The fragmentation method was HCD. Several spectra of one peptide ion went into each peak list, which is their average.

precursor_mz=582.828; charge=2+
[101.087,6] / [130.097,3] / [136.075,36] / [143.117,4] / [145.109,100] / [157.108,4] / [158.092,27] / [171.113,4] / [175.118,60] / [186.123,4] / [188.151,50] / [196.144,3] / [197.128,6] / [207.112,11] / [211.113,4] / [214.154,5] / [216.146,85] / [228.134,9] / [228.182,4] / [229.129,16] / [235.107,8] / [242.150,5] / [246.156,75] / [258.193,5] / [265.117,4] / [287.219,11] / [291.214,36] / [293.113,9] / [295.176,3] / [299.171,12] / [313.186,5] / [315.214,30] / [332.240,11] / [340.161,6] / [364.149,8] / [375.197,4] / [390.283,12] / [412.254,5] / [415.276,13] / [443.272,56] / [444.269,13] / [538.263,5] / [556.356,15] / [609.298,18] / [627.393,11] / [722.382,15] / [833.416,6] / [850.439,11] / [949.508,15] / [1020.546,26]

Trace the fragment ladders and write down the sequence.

Taking the precursor at m/z 582.828 with its charge of 2+, we get a neutral mass of 1163.641 Da.

y-ion ladder, read starting at the C-terminus, from H2O plus a proton (19.018):
y1 175.118: +156.100 = R
y2 246.156: +71.038 = A
y3 375.197: +129.041 = E
y4 538.263: +163.066 = Y
y5 609.298: +71.035 = A
y6 722.382: +113.084 = L/I
y7 850.439: +128.057 = Q
y8 949.508: +99.069 = V
MH+ - last y ion: 215.14 = A with the terminal +144.10

Here is the b series, read from the N-terminus and starting from a proton (1.007):
b1 216.146: +215.139 = A with the terminal +144.10
b2 315.214: +99.068 = V
b3 443.272: +128.058 = Q
b4 556.356: +113.084 = L/I
b5 627.393: +71.037 = A

The peptide [iTRAQ4plex]-AVQIAYEAR is the match, with a theoretical mass of 1163.642 Da. Caveat: nothing in these steps tells L from I.

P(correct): 99%
Ions assigned: 145.11 (tag ion), 216.15 (b1+), 246.16 (y2+), 175.12 (y1+), 443.27 (b3+), 188.15 (a1+), 136.08 (imm(Y)), 315.21 (b2+), 158.09 (y1-NH3+), 609.30 (y5+), 229.13 (y2-NH3+), 556.36 (b4+), 949.51 (y8+), 722.38 (y6+), 444.27 (b3+ isotope), 415.28 (a3+), 207.11 (int(AY-CO)), 627.39 (b5+), 850.44 (y7+), 287.22 (a2+), 228.13 (int(VQ)), 293.11 (int(YE)), 235.11 (int(AY)), 364.15 (int(AYE)), 833.42 (y7-NH3+), 214.15 (int(QI-CO)), 313.19 (int(QIA)), 538.26 (y4+), 412.25 (int(VQIA)), 242.15 (int(QI)), 265.12 (int(YE-CO)), 375.20 (y3+), 157.11 (y1-H2O+)